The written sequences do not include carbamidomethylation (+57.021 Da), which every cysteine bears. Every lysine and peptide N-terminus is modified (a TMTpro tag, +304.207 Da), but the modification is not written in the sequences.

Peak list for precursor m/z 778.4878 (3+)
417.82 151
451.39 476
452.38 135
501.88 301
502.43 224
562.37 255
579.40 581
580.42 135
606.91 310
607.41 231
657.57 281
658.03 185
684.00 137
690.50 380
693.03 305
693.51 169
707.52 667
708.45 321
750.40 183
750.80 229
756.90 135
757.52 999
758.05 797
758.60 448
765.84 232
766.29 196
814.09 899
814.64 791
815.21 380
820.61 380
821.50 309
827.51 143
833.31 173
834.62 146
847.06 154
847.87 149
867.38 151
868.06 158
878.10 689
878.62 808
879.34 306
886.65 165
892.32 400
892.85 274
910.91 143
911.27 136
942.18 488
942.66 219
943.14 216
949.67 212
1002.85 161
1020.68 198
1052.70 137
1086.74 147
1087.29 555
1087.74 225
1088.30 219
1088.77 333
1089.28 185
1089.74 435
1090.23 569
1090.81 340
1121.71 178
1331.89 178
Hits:
- PKPAPLTAEIQQK	99%
Theoretical neutral mass: 2332.4300 Da
Precursor error: +5.0 ppm
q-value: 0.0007
Observed mass: 2332.442 Da
Stretches of unproven order: P1-K2, P3-A4, P5-L6
Ions assigned: 757.52 = b9^2+, 814.09 = b10^2+, 878.10 = b11^2+, 707.52 = y3, 579.40 = y2, 942.18 = b12^2+, 451.39 = y1, 820.61 = y4, 708.45 = y3 isotope, 606.91 = b6^2+, 693.03 = b8^2+, 501.88 = b4^2+ or y6-H2O^2+, 657.57 = b7^2+ or y9-H2O^2+, 562.37 = y2-NH3, 750.80 = y11^2+, 949.67 = y5, 1020.68 = y6, 1121.71 = y7, 1331.89 = y9, 1002.85 = b4, 417.82 = b2^2+, 834.62 = b2, 684.00 = b8-H2O^2+, 580.42 = y2 isotope, 452.38 = y1 isotope

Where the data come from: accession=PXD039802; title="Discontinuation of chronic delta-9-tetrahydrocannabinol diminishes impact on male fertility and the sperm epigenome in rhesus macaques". Organism(s): Macaca mulatta. Proteins were proteolysed with trypsin. Instrument = Orbitrap Fusion. Fragment tolerance: 0.5 m/z.